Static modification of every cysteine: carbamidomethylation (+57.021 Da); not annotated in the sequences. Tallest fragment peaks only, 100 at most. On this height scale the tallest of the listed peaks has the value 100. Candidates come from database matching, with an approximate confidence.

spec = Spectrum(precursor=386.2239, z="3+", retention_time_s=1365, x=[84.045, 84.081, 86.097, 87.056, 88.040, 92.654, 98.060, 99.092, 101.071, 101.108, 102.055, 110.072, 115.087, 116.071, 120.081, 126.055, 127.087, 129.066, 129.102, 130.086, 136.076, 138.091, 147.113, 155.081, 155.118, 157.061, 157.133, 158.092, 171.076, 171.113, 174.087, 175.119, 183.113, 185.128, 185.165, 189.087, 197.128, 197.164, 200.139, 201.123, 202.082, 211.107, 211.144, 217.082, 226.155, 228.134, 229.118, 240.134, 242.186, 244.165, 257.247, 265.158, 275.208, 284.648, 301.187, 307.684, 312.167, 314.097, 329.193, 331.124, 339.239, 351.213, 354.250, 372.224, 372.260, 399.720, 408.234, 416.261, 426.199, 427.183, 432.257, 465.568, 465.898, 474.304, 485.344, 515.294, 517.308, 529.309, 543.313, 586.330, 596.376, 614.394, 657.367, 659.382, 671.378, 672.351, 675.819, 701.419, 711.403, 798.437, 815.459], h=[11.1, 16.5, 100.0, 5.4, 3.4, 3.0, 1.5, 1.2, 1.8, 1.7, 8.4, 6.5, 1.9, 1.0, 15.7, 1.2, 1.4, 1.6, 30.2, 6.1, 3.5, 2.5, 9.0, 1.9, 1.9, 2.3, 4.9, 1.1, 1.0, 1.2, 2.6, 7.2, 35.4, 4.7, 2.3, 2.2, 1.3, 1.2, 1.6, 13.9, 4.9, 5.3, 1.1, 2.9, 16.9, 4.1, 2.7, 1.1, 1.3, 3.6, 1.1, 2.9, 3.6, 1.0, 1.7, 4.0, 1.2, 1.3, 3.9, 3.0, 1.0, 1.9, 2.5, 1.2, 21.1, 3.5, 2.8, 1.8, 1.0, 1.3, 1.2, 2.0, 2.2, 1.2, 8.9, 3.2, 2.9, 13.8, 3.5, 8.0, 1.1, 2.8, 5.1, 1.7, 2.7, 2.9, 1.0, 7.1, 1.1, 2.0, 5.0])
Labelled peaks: 147.113 y1 | 275.208 y2 | 372.260 y3 | 485.344 y4 | 701.419 y6 | 351.213 y6(2+) | 815.459 y7 | 408.234 y7(2+) | 229.118 b2 | 129.102 y1-H2O | 130.086 y1-NH3 | 354.250 y3-H2O | 596.376 y5-H2O | 798.437 y7-NH3 | 399.720 y7-NH3(2+) | 211.107 b2-H2O | 102.055 a1 | 201.123 a2 | 174.087 internal-NS-CO | 189.087 internal-SE-CO | 200.139 internal-IN-CO | 202.082 internal-NS | 211.144 internal-IP | 217.082 internal-SE | 226.155 internal-PK | 228.134 internal-IN | 331.124 internal-NSE | 339.239 internal-IPK | 84.045 E-H2O immonium | 84.081 K-NH3 immonium | 86.097 L/I immonium | 87.056 N immonium | 101.108 K immonium
ID: EVINSEIPKK
Confidence in the match: high, 99%
Modified residues: none
Chemical formula: C51H89N13O17
Precursor mass error: -0.1 ppm
Matched intensity: 61%
Backbone bonds with an ion: 7 of 9
Observed mass: 1155.650 Da
Stretches of unproven order: E1-V2, S5-E6

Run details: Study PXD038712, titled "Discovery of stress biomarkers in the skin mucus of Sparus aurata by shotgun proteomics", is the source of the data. This sample is of Sparus aurata origin. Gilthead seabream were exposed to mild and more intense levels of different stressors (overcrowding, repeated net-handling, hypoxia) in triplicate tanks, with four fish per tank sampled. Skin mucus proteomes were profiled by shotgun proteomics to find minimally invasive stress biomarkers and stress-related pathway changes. Conditions of this sample: material: skin mucus; treatment: hypoxia. Protease used: trypsin. Acquisition was done on Q Exactive.